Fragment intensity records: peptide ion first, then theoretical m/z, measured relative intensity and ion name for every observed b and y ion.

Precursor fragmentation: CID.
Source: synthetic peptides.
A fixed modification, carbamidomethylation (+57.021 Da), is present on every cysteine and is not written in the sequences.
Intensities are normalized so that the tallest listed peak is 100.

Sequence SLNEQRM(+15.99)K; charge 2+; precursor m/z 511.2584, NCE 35
147.113	3 "y1"
201.123	15 "b2"
289.658	2 "y4(2+)"
294.148	6 "y2"
315.166	7 "b3"
354.179	7 "y5(2+)"
364.688	3 "b6(2+)"
411.200	100 "y6(2+)"
438.206	9 "b7(2+)"
444.209	20 "b4"
450.249	19 "y3"
467.742	24 "y7(2+)"
572.267	2 "b5"
578.308	43 "y4"
707.350	23 "y5"
728.369	20 "b6"
821.393	42 "y6"
875.404	21 "b7"
934.477	1 "y7"

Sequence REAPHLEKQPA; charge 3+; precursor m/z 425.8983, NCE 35
187.108	36 "y2"
222.134	2 "y4(2+)"
227.624	2 "b4(2+)"
286.151	4 "b2"
296.154	58 "b5(2+)"
315.166	3 "y3"
343.198	9 "y6(2+)"
352.696	16 "b6(2+)"
357.188	7 "b3"
411.727	5 "y7(2+)"
443.261	4 "y4"
454.241	16 "b4"
481.264	32 "b8(2+)"
495.772	3 "y9(2+)"
545.294	100 "b9(2+)"
572.304	13 "y5"
591.300	18 "b5"
593.820	1 "b10(2+)"
685.388	18 "y6"
704.384	3 "b6"
822.447	1 "y7"
833.426	3 "b7"
961.521	2 "b8"

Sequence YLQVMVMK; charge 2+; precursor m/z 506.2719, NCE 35
147.113	1 "y1"
277.155	25 "b2"
278.153	9 "y2"
368.198	6 "y6(2+)"
377.222	5 "y3"
405.213	12 "b3"
424.740	2 "y7(2+)"
508.262	1 "y4"
607.331	27 "y5"
635.322	3 "b5"
734.391	5 "b6"
735.389	100 "y6"
848.473	5 "y7"
865.431	4 "b7"

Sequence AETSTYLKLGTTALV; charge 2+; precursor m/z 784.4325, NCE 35
231.170	4 "y2"
302.135	6 "b3"
302.207	6 "y3"
389.167	1 "b4"
403.255	4 "y4"
458.297	1 "y9(2+)"
490.214	4 "b5"
504.274	9 "b9(2+)"
504.303	9 "y5"
532.785	1 "b10(2+)"
561.324	6 "y6"
583.309	2 "b11(2+)"
590.353	3 "y11(2+)"
633.832	6 "b12(2+)"
633.869	6 "y12(2+)"
653.278	17 "b6"
669.351	62 "b13(2+)"
674.408	27 "y7"
684.393	9 "y13(2+)"
725.893	100 "b14(2+)"
766.362	100 "b7"
802.503	52 "y8"
894.457	19 "b8"
915.587	54 "y9"
1007.541	32 "b9"
1064.562	29 "b10"
1078.651	31 "y10"
1165.610	14 "b11"
1179.698	9 "y11"
1266.658	16 "b12"
1266.730	16 "y12"
1337.695	33 "b13"
1367.778	2 "y13"
1450.779	1 "b14"

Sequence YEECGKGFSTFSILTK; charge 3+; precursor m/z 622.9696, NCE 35
181.126	1 "y3(2+)"
237.668	1 "y4(2+)"
248.160	2 "y2"
281.184	1 "y5(2+)"
293.113	15 "b2"
354.718	1 "y6(2+)"
361.245	2 "y3"
384.155	1 "b6(2+)"
405.242	2 "y7(2+)"
412.666	1 "b7(2+)"
422.156	3 "b3"
448.758	2 "y8(2+)"
474.329	3 "y4"
486.200	2 "b8(2+)"
522.292	1 "y9(2+)"
529.716	2 "b9(2+)"
550.803	2 "y10(2+)"
561.361	14 "y5"
580.240	3 "b10(2+)"
582.186	2 "b4"
643.361	9 "y12(2+)"
653.774	1 "b11(2+)"
697.290	1 "b12(2+)"
708.429	14 "y6"
723.376	18 "y13(2+)"
753.832	1 "b13(2+)"
767.303	3 "b6"
787.898	100 "y14(2+)"
809.477	7 "y7"
810.374	5 "b14(2+)"
824.324	1 "b7"
852.419	16 "y15(2+)"
860.898	3 "b15(2+)"
896.509	9 "y8"
971.393	4 "b8"
1043.577	1 "y9"
1058.425	3 "b9"
1100.599	2 "y10"
1159.472	1 "b10"
1228.694	1 "y11"
1285.715	1 "y12"
1306.541	1 "b11"
1393.573	1 "b12"